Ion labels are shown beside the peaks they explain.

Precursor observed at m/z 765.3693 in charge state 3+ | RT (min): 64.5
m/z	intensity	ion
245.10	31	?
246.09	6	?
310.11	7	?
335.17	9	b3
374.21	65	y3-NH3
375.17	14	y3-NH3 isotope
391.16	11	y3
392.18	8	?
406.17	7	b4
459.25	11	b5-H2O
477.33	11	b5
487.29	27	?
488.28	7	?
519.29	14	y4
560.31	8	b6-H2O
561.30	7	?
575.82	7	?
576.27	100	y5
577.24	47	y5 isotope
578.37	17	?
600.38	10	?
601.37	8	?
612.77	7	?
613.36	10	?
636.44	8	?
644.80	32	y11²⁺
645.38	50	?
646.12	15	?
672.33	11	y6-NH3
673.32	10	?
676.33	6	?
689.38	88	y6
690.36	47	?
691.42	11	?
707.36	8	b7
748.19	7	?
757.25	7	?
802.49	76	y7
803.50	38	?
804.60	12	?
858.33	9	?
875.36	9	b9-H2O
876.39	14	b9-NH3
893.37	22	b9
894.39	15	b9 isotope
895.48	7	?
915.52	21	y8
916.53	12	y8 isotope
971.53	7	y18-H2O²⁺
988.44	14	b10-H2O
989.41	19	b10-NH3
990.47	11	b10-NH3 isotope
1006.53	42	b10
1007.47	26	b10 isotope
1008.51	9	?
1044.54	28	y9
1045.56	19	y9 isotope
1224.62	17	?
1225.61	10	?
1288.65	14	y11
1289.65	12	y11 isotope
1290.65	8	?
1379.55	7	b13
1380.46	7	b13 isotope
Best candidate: YGNAATEGEIPM[+15.9949]ELLLGQSER
Confidence: very strong
Modifications: oxidation on M12
Formula: C97H156N26O36S
Mass error: -1.5 ppm
Bonds covered: 13 of 20
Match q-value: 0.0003
Precursor neutral mass: 2293.086 Da

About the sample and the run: The sample derives from Arabidopsis thaliana. The study asks how light and the E3 ligase COP1 control intron retention and nuclear detainment of intron-retained transcripts through the spliceosome during Arabidopsis seedling photomorphogenesis. For this proteomics part, tagged dominant cop1-6 suppressor proteins (DCS1–DCS6) were immunoprecipitated from overexpression lines, and co-purified proteins were identified to define the DCS interactomes and their links to the spliceosome. Recorded for this sample: genotype: DCS5 overexpression (YFP tag); treatment: immunoprecipitation bait DCS5 (YFP tag). Proteolytic enzyme: trypsin. Spectra from Orbitrap Fusion, fragmentation method HCD. Fragment m/z values are accurate only to about 0.5.